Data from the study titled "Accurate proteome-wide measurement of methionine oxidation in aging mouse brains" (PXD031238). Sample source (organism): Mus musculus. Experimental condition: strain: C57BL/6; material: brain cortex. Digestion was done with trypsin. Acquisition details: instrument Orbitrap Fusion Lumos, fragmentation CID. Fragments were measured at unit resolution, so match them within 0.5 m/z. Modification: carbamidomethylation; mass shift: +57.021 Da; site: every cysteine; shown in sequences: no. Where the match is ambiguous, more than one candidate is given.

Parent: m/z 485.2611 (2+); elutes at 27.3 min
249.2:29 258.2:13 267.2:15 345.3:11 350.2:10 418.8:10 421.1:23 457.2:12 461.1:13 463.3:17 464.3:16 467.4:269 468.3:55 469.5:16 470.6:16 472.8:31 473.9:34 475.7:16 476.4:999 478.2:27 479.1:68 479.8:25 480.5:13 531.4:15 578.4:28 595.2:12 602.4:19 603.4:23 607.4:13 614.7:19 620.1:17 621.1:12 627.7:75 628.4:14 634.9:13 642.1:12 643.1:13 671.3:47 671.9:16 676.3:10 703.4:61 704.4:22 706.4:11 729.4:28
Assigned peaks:
- y6, 703.4
- b2-H2O, 249.2
- precursor-H2O 2+, 476.4
- y6 isotope, 704.4
Likeliest peptide: EHTAWVVK - 0.99
Formula: C45H68N12O12 | Monoisotopic mass: 968.5080 Da | Precursor mass error: -0.3 ppm | Matched intensity: 50% | Backbone bonds with an ion: 1 of 7 | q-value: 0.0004 | Organism: Mus musculus | Neutral mass: 968.508 Da | Order not shown by the fragments: E1-H2, T3-K8